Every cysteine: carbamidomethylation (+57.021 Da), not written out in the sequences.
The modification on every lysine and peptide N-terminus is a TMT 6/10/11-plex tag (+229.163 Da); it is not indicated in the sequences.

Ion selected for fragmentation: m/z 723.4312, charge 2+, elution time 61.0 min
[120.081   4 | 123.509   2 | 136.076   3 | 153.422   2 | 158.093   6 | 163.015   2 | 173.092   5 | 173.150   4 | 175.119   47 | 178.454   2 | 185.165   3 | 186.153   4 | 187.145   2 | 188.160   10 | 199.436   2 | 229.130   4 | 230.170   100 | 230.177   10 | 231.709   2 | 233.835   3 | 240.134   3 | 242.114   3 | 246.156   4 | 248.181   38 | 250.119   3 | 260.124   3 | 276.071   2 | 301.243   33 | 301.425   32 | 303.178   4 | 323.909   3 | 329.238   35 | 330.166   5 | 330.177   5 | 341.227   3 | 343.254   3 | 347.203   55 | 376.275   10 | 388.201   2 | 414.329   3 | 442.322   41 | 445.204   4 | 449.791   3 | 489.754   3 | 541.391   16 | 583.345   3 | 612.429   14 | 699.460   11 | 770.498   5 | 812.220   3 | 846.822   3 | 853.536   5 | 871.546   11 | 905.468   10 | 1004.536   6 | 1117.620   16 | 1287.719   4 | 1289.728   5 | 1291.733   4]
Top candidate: VLVASATLDTAR [very strong, 99%]
Mods: only the fixed ones
Chemical formula: C60[13C]4H113N16[15N]O20
Monoisotopic mass: 1444.8452 Da
Cleavages seen: 10 of 11
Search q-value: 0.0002
Residues whose order the peaks leave open: L8-D9
Fragment ions:
| m/z | ion |
|---|---|
| 158.093 | y(1)-NH3 |
| 173.092 | internal AT |
| 175.119 | y(1) |
| 229.130 | y(2)-NH3 |
| 230.170 | intact tag |
| 242.114 | internal SAT-H2O |
| 246.156 | y(2) |
| 260.124 | internal SAT |
| 301.243 | a(1) |
| 329.238 | b(1) |
| 330.166 | internal TLD |
| 330.177 | y(3)-NH3 |
| 347.203 | y(3) |
| 414.329 | a(2) |
| 442.322 | b(2) |
| 445.204 | y(4)-NH3 |
| 541.391 | b(3) |
| 612.429 | b(4) |
| 699.460 | b(5) |
| 770.498 | b(6) |
| 853.536 | b(7)-H2O |
| 871.546 | b(7) |
| 905.468 | y(9) |
| 1004.536 | y(10) |
| 1117.620 | y(11) |

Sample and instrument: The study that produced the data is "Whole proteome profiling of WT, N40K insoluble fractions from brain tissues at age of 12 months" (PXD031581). Organism: Mus musculus. Recorded for this sample: run type: fraction series; material: hippocampus; time: 12 months of age; extract: RIPA-insoluble fraction (8 M urea, 2% SDS); tmt mix: wild type and N40K transgenic; fraction: 25. Digested with trypsin. Spectra from Q Exactive HF, fragmentation method HCD.